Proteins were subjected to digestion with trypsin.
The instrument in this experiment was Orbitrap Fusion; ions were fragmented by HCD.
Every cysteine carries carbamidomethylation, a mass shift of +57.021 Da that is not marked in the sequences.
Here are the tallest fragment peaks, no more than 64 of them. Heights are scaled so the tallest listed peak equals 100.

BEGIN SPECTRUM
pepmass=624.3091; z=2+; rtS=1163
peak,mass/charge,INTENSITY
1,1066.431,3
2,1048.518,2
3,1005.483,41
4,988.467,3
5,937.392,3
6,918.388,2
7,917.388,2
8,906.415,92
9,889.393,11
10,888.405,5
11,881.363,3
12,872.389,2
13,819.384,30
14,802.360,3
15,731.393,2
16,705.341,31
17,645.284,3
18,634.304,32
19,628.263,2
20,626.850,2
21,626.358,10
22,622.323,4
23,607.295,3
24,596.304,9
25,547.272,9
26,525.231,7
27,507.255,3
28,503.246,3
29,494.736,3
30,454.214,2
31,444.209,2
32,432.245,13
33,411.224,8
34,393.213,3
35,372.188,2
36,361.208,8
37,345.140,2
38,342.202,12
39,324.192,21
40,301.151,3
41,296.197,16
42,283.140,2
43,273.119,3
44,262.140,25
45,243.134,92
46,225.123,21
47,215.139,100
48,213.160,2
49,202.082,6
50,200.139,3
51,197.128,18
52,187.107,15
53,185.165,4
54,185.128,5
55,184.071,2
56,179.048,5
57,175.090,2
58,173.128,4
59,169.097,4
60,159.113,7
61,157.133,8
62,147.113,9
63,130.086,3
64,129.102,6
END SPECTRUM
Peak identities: 147.113 [y(1) +K] | 262.140 [y(2) +D] | 361.208 [y(3) +V] | 432.245 [y(4) +A] | 547.272 [y(5) +D] | 634.304 [y(6) +S] | 705.341 [y(7) +A] | 819.384 [y(8) +N] | 906.415 [y(9) +S] | 1005.483 [y(10) +V] | 503.246 [y(10)++] | 243.134 [b(2) +EL] | 342.202 [b(3) +V] | 129.102 [y(1)-H2O] | 130.086 [y(1)-NH3] | 802.360 [y(8)-NH3] | 888.405 [y(9)-H2O] | 889.393 [y(9)-NH3] | 494.736 [y(10)-NH3++] | 225.123 [b(2)-H2O] | 324.192 [b(3)-H2O] | 411.224 [b(4)-H2O] | 596.304 [b(6)-H2O] | 215.139 [a(2)] | 159.113 [int VS-CO] | 169.097 [int VS-H2O] | 184.071 [int SN-H2O] | 185.165 [int LV-CO] | 187.107 [int VS] | 202.082 [int SN] | 213.160 [int LV] | 273.119 [int SNA] | 283.140 [int VSN-H2O] | 301.151 [int VSN] | 345.140 [int ASDA] | 372.188 [int VSNA]
Best hit: ELVSNASDAVDK
ID confidence: confident, 99%
Theoretical neutral mass: 1246.6041 Da | Explained intensity: 84% | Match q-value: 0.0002 | Measured neutral mass: 1246.604 Da | Order taken from the database: E1-L2